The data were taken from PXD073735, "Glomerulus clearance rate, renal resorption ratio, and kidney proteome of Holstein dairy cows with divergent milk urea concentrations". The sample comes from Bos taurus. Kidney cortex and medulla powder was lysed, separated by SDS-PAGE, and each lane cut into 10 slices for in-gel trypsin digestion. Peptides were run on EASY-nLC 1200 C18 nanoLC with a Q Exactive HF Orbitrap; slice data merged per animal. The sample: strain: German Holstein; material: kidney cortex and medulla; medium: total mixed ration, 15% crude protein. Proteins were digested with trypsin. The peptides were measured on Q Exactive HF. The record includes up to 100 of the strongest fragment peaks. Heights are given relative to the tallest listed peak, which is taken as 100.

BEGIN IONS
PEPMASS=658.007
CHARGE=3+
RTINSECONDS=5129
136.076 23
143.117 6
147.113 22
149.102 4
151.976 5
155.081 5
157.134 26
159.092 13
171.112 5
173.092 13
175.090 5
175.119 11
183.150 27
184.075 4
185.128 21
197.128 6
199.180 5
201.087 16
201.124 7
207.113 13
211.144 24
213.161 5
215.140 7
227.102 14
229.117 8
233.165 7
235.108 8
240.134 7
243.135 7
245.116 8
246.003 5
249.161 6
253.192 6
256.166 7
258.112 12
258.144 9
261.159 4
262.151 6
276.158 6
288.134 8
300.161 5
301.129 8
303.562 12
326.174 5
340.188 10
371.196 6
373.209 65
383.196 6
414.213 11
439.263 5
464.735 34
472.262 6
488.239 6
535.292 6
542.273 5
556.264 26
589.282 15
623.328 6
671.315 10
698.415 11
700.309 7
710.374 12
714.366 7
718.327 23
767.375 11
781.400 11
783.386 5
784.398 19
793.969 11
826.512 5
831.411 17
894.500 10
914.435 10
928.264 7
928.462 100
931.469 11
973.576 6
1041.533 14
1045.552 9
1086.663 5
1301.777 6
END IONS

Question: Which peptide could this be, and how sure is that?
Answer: AEGLWNLFLPLETDPEK (prob. 0.99)

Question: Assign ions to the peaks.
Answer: 928.462 y8, 373.209 y3, 464.735 y8²⁺, 183.150 int(LP-CO), 556.264 int(PLETD), 211.144 int(LP), 718.327 y6, 147.113 y1, 784.398 b7, 831.411 y7, 201.087 b2, 589.282 y5, 227.102 int(PE), 1041.533 y9, 159.092 Imm-W, 173.092 a2, 258.112 b3, 767.375 b7-NH3, 931.469 b8, 414.213 int(LWN), 914.435 b8-NH3, 340.188 int(PLE), 671.315 b6, 258.144 y2-H2O, 301.129 int(WN), 243.135 int(LE), 233.165 int(LF-CO), 215.140 int(LE-CO), 700.309 y6-H2O, 371.196 b4, 488.239 y4, 276.158 y2, 143.117 int(GL-CO), 171.112 int(GL), 261.159 int(LF)

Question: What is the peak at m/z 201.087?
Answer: Identity of m/z 201.087: b2 - the first 2 residues (AE), charge 1+.